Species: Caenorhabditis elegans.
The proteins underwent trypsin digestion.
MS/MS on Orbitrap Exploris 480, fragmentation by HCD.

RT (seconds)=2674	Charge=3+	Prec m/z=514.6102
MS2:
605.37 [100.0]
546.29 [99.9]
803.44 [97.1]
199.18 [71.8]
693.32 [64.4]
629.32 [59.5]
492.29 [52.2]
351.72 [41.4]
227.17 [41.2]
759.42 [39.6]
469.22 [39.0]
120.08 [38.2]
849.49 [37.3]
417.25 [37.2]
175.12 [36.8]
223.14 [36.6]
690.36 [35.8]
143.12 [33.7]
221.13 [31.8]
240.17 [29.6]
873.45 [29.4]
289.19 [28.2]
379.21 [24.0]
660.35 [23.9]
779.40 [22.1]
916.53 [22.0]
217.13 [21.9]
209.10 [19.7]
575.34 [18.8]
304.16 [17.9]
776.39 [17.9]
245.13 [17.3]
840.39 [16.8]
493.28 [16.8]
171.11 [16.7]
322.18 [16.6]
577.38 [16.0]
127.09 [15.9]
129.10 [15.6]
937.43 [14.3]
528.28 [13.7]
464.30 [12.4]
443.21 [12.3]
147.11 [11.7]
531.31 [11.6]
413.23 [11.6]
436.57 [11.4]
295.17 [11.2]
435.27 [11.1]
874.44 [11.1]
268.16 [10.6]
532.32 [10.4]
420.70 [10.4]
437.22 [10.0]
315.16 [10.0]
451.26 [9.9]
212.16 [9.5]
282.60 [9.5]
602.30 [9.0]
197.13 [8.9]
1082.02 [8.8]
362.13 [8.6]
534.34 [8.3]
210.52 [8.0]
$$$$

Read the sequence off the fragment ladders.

Neutral precursor mass: 1540.809 Da, from m/z 514.6102 at charge 3+.

y fragments, read from the C-terminus, starting with one water and one proton (19.018):
y1 175.12: +156.10 = R
y2 304.16: +129.04 = E
y3 417.25: +113.09 = L/I
y4 546.29: +129.04 = E
y5 693.32: +147.03 = M(+15.99)
y6 840.39: +147.07 = F
y7 937.43: +97.04 = P
From the end of the y ladder to the whole peptide (MH+): 604.39 = an open gap

The b series goes from the N-terminus, and its starting value is a proton (1.007):
b2 171.11: +170.10 = a mass that would fit A + V, or G + L/I
b4 379.21: +208.10 = a mass that would fit A + H
b5 492.29: +113.08 = L/I
b6 605.37: +113.08 = L/I
b8 849.49: +244.12 = a mass that would fit F + P, or L/I + M

Together the steps give {170.10}{208.10}LLPFM[Oxidation]ELER, with each open stretch written as its mass. I and L are not distinguished.

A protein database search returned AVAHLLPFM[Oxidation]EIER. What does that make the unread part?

Gap 170.10 -> AV (170.106)
Gap 208.10 -> AH (208.096)
Its calculated mass is 1540.807 Da, and the precursor gives 1540.809.

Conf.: very high
Fragment assignments:
120.08  imm(F)
143.12  a2
171.11  b2
175.12  y1
199.18  internal LL-CO
209.10  internal AH
217.13  internal PF-CO
227.17  internal LL
245.13  internal PF
304.16  y2
322.18  internal AHL
351.72  b7 2+
379.21  b4
417.25  y3
420.70  y6 2+
435.27  internal AHLL
437.22  y7-CH4SO 2+
464.30  a5
469.22  y7 2+
492.29  b5
528.28  y4-H2O
546.29  y4
577.38  a6
605.37  b6
629.32  y5-CH4SO
693.32  y5
776.39  y6-CH4SO
840.39  y6
849.49  b8
873.45  y7-CH4SO
937.43  y7